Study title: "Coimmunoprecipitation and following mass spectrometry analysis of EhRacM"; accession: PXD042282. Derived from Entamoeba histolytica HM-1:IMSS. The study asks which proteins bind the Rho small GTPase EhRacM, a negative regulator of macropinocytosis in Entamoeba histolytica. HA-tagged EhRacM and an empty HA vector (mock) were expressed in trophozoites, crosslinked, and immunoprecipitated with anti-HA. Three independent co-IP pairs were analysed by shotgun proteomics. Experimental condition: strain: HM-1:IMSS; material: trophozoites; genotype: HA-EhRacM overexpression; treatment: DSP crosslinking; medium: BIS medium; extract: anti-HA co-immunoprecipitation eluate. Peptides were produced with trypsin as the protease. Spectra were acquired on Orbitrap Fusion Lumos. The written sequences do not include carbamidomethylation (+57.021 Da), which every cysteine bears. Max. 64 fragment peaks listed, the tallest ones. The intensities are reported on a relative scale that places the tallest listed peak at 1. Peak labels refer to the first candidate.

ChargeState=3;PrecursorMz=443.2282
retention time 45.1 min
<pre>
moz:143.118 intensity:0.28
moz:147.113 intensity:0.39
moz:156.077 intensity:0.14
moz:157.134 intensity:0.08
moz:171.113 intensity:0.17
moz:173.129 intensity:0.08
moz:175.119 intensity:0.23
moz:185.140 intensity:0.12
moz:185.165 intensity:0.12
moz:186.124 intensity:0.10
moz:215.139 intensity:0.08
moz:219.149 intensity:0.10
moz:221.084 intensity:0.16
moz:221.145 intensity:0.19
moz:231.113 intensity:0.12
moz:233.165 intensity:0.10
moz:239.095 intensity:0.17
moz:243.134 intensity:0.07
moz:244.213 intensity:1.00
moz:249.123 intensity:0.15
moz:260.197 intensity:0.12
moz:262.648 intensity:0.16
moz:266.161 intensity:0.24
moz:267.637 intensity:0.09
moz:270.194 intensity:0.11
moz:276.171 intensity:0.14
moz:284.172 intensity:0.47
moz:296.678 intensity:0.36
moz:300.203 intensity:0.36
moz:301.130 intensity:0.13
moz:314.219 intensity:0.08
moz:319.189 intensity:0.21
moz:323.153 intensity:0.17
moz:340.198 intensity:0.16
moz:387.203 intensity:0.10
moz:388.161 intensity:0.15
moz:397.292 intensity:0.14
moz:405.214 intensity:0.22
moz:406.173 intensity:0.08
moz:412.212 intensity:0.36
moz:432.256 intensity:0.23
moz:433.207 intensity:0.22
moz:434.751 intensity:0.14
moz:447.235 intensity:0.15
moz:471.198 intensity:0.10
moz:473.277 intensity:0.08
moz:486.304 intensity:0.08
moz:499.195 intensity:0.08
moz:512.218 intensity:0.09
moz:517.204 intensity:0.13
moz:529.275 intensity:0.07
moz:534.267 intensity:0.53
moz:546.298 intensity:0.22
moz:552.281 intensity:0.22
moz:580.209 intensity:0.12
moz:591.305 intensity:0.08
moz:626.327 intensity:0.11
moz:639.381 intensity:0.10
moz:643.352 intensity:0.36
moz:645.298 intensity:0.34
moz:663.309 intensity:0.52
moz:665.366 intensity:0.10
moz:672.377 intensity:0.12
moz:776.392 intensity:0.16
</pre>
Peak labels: y1+ at 147.113, y2+ at 284.172, y3+ at 447.235, y4+ at 534.267, y4++ at 267.637, y5+ at 663.309, y6+ at 776.392, b2+ at 276.171, b3+ at 405.214, b4+ at 552.281, b5+ at 665.366, y2-H2O+ at 266.161, y5-H2O+ at 645.298, y5-H2O++ at 323.153, b3-H2O+ at 387.203, int SYH at 388.161, int ESYH at 517.204
Top hit: FKEFLESYHK
Confidence in the match: 0.99
Mods: none
Formula: C64H90N14O17
Calculated mass: 1326.6608 Da
Intensity explained: 34%
Cleavages seen: 8 of 9
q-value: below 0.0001
Source protein: Rho GTPase activating protein, putative (EHI_187110, C4LVS8)
Location: 31-40
Species: Entamoeba histolytica
Precursor neutral mass: 1326.663 Da
Stretches of unproven order: F1-K2